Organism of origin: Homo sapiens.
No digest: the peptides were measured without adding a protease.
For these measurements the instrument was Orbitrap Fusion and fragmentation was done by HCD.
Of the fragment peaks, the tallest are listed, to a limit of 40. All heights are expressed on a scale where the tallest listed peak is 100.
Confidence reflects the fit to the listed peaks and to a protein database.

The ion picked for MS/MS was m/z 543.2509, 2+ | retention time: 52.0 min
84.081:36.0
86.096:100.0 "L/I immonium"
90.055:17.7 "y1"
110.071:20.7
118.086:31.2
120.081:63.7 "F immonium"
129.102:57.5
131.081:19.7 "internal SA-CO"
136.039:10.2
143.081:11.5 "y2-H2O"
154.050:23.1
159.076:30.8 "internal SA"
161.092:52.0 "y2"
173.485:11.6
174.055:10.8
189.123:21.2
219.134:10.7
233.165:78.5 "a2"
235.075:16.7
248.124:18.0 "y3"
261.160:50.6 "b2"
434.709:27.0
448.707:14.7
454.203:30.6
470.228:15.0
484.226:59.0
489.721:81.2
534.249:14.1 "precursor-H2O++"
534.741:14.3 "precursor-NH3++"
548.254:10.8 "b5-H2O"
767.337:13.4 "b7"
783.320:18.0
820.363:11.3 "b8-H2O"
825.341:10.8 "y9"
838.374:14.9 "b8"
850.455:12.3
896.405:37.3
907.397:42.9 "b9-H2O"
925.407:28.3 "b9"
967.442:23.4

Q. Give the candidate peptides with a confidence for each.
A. FIMSSNSASAA (prob. 99%)

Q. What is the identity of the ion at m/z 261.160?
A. The ion b2 gives the peak at m/z 261.160; it corresponds to the first 2 residues (FI), charge 1+.

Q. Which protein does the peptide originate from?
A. Polypyrimidine tract-binding protein 1 (PTBP1, P26599), residues 29 to 39.

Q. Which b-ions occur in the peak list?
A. b2, b7, b8 and b9.

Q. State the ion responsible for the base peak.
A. Ion: L/I immonium. m/z: 86.096. Corresponds to the immonium ion of leucine or isoleucine.